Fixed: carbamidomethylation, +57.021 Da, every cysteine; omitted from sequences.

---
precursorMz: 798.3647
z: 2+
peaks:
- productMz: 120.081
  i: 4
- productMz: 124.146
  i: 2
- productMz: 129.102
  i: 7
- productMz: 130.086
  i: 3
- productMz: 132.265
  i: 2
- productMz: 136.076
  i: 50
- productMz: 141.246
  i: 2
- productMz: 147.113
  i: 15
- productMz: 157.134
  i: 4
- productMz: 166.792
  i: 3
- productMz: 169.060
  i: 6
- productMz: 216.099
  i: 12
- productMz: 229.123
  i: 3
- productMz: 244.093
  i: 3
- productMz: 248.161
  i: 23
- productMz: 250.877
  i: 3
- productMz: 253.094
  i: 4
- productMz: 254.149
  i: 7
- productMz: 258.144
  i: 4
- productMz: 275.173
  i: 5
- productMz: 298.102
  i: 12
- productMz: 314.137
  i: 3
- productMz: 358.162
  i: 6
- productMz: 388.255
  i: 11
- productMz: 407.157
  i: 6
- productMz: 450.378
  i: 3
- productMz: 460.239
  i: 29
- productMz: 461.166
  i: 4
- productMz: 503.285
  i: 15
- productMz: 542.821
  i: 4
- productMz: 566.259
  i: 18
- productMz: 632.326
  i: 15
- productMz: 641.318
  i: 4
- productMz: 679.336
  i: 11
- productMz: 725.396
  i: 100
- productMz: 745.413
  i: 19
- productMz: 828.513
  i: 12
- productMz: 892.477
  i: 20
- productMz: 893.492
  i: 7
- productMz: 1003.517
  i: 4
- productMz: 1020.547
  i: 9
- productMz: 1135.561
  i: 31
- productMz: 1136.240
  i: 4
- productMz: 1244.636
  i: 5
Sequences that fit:
- N(-nh3)AEYDQFLEDLQK [0.70]
- something unlisted [0.30]
Precursor neutral mass: 1594.715 Da
Identified fragments: 147.113 y1, 275.173 y2, 388.255 y3, 503.285 y4, 632.326 y5, 745.413 y6, 892.477 y7, 1020.547 y8, 1135.561 y9, 169.060 b2, 298.102 b3, 461.166 b4, 129.102 y1-H2O, 130.086 y1-NH3, 258.144 y2-NH3, 1003.517 y8-NH3, 216.099 internal DQ-CO, 244.093 internal DQ, 358.162 internal LED, 407.157 internal YDQ, 120.081 immonium F, 136.076 immonium Y

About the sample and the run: Organisms in this study: Spodoptera frugiperda and Trichoplusia ni. Conditions of this sample: strain: High Five; material: cells; extract: tryptic peptides, high pH reversed-phase prefractionated; method: MaxQuant Andromeda peak list, HCD FTMS. Digestion enzyme: trypsin. Peaks come from MaxQuant's processed lists, in which most multiply charged fragments are given as 1+.